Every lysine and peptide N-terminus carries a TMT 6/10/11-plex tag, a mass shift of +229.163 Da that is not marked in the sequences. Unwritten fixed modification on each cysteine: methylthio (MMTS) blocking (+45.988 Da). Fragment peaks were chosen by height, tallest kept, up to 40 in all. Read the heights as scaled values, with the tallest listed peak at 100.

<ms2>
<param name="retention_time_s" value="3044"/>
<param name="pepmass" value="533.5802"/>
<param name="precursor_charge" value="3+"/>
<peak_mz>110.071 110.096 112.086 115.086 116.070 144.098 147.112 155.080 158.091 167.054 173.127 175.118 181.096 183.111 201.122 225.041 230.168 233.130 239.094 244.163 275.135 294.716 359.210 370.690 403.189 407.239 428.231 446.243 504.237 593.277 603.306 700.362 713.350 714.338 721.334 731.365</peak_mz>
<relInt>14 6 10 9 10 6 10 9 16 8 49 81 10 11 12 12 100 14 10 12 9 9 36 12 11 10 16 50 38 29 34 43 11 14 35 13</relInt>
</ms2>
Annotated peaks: 175.118 is y1, 504.237 is y4, 603.306 is y5, 731.365 is y6, 359.210 is b1, 446.243 is b2, 593.277 is b3, 721.334 is b4, 158.091 is y1-NH3, 713.350 is y6-H2O, 714.338 is y6-NH3, 428.231 is b2-H2O, 112.086 is imm. R-NH3, 230.168 is tag ion
Top candidate: ESM[Oxidation]QM[Oxidation]QVEAER (high, 99%)
PTMs: oxidation on M3 and oxidation on M5
Elemental formula: C60[13C]4H108N17[15N]O25S2
Precursor mass error: -5.7 ppm
Observed mass: 1597.719 Da

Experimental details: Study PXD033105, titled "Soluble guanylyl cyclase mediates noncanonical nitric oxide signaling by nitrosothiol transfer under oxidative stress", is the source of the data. Species in the dataset: Mus musculus and Rattus norvegicus. The proteins were cleaved with trypsin. Analysis was carried out on Q Exactive HF.